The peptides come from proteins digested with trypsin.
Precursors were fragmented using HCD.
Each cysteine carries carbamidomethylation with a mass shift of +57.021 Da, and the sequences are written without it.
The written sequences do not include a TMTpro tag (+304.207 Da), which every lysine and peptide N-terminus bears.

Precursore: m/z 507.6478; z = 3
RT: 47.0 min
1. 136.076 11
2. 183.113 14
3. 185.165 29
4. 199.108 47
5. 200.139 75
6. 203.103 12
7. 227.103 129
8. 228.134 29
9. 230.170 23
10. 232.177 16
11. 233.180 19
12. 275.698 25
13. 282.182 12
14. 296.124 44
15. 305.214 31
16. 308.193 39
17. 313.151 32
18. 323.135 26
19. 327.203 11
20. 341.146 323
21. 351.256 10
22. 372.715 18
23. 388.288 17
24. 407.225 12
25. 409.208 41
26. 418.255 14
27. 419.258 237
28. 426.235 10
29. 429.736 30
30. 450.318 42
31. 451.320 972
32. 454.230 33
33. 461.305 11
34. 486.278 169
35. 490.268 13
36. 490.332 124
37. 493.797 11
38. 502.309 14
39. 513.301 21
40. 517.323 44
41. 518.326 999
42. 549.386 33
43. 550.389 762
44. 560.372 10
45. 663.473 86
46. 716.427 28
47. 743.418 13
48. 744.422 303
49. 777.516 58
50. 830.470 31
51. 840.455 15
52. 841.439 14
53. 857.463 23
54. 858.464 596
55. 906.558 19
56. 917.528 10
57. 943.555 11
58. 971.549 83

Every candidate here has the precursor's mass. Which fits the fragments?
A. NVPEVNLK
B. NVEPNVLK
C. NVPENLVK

(C)

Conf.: almost certain
Peak assignments:
b2: 518.326
y1: 451.320
y2: 550.389
b5: 858.464
int. PEN: 341.146
b4: 744.422
b1: 419.258
int. PE: 227.103
a2: 490.332
y3: 663.473
b6: 971.549
int. NL-CO: 200.139
y4: 777.516
int. PE-CO: 199.108
int. PENL: 454.230
intact tag: 305.214
a5: 830.470
int. NL: 228.134
a4: 716.427
int. PEN-H2O: 323.135
y2 2+: 275.698
y5: 906.558
b5-H2O: 840.455
b5-NH3: 841.439
y6 2+: 502.309
y6-NH3 2+: 493.797
int. NLV: 327.203
a6: 943.555